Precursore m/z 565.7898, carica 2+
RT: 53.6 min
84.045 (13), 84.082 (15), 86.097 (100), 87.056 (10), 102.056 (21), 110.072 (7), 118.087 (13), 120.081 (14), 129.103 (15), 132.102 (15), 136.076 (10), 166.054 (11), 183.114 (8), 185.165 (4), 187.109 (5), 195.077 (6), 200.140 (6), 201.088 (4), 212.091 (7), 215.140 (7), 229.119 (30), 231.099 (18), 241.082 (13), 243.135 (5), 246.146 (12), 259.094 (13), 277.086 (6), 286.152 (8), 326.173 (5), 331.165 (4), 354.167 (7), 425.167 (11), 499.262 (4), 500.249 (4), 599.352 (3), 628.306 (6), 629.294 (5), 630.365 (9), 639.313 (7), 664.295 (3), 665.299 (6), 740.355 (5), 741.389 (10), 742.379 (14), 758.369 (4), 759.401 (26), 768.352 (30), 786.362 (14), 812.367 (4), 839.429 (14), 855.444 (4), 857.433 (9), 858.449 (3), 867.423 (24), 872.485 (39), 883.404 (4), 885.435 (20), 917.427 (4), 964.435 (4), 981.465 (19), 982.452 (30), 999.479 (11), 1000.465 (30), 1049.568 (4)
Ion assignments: 132.102 [y_1 +I], 246.146 [y_2 +N], 630.365 [y_5 +REV], 759.401 [y_6 +E], 872.485 [y_7 +I], 259.094 [b_2 +EE], 786.362 [b_6], 885.435 [b_7 +V], 999.479 [b_8 +N], 500.249 [b_8^2], 229.119 [y_2-17], 741.389 [y_6-18], 742.379 [y_6-17], 241.082 [b_2-18], 354.167 [b_3-18], 639.313 [b_5-18], 768.352 [b_6-18], 867.423 [b_7-18], 981.465 [b_8-18], 982.452 [b_8-17], 102.056 [a_1], 231.099 [a_2], 758.369 [a_6], 215.140 [int. EI-28], 243.135 [int. EI], 286.152 [int. ER], 499.262 [int. REVN], 84.045 [imm. E-18], 86.097 [imm. L/I], 87.056 [imm. N]
Peptide: EEIEREVNI
Confidence: 99%
Formula: C47H79N13O19; Monoisotopic mass: 1129.5615 Da; Precursor mass error: +3.1 ppm; Intensity explained: 67%; Cleavages seen: 6 of 8; Neutral mass: 1129.565 Da; Order not fixed by the main ion series: R5-E6

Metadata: The sample was taken from Homo sapiens. The sample: extract: MHC class I immunoprecipitated peptides. The workflow contained no protease digestion step. The data come from orbitrap.